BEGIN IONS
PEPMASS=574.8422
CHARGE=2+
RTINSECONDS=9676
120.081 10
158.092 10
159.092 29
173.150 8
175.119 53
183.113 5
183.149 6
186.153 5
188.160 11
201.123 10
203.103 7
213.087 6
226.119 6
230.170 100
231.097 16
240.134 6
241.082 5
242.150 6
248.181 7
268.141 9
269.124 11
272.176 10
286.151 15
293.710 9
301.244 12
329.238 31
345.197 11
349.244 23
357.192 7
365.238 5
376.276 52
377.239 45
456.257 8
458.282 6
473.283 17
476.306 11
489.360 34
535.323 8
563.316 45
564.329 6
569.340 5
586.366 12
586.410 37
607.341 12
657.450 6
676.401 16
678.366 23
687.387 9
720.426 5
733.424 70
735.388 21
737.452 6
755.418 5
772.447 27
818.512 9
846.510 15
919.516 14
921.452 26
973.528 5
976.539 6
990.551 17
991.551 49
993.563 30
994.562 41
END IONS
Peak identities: {"y1": 175.12, "y4": 473.28, "y5": 586.37, "y6": 772.45, "b1": 377.24, "b2": 563.32, "b3": 676.40, "b4": 733.42, "b5": 846.51, "y1-NH3": 158.09, "y2-NH3": 286.15, "y4-NH3": 456.26, "y5-NH3": 569.34, "y6-NH3": 755.42, "a1": 349.24, "a2": 535.32, "a5": 818.51, "internal-WIG": 357.19, "immonium F": 120.08, "immonium W": 159.09, "intact tag": 230.17}
Leading candidate: (tmt)-FWIGLQR
Estimated probability: 99%
Not ruled out: none
Molecular formula: C53[13C]4H86N13[15N]O11
Monoisotopic mass: 1147.6705 Da
Precursor error: -0.6 ppm
Explained intensity: 46%
Source protein: Complement component C1q receptor (CD93, Q9NPY3)
Location: 93-99

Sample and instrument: Organism of origin: Homo sapiens. Sample details: material: lung tissue; clinical group: never-smoker lung adenocarcinoma without EGFR or ALK alteration; extract: tryptic peptides, high-pH reversed-phase fraction, global proteome; fraction: 8. The protease here was trypsin. The instrument was Q Exactive, and the fragmentation method was HCD.